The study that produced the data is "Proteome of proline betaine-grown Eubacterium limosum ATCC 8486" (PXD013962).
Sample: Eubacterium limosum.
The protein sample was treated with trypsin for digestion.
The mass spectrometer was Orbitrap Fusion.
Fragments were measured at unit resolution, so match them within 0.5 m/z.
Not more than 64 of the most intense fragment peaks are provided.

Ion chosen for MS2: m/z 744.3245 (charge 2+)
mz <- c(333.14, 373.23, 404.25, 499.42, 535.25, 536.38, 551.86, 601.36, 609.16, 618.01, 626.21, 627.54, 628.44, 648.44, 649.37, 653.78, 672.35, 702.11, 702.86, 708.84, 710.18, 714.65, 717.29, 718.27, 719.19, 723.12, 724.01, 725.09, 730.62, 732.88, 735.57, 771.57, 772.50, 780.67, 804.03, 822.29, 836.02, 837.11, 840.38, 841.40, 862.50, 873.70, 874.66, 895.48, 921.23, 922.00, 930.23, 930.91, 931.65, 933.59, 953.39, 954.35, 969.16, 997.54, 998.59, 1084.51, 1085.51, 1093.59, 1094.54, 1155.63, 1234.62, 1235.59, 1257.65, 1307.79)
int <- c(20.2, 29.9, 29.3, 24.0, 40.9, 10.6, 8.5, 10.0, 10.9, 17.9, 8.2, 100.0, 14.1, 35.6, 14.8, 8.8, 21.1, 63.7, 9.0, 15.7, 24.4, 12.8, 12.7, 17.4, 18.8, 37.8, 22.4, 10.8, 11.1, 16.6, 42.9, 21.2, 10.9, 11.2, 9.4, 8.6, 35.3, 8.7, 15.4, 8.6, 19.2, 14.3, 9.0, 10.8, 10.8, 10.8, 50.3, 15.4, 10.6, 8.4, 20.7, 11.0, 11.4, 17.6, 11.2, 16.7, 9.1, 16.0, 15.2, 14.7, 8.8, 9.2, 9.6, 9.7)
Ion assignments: 333.14 y3; 404.25 y4; 535.25 y5; 648.44 y6; 862.50 y8; 933.59 y9; 1093.59 y10; 627.54 y11²⁺; 626.21 b5; 840.38 b7; 953.39 b8; 1084.51 b9; 1155.63 b10; 1235.59 y11-H2O; 822.29 b7-H2O; 735.57 precursor-H2O²⁺; 536.38 y5 13C; 649.37 y6 13C; 841.40 b7 13C; 954.35 b8 13C; 1085.51 b9 13C
Possible identities:
* SFC[Carbamidomethyl]C[Carbamidomethyl]ADVLMATGR 99%
PTMs: carbamidomethylation on C3 and carbamidomethylation on C4
Monoisotopic mass: 1486.6367 Da
Intensity explained: 39%
Cleavages seen: 8 of 12
Stretches of unproven order: S1-F2, D6-V7, T11-R13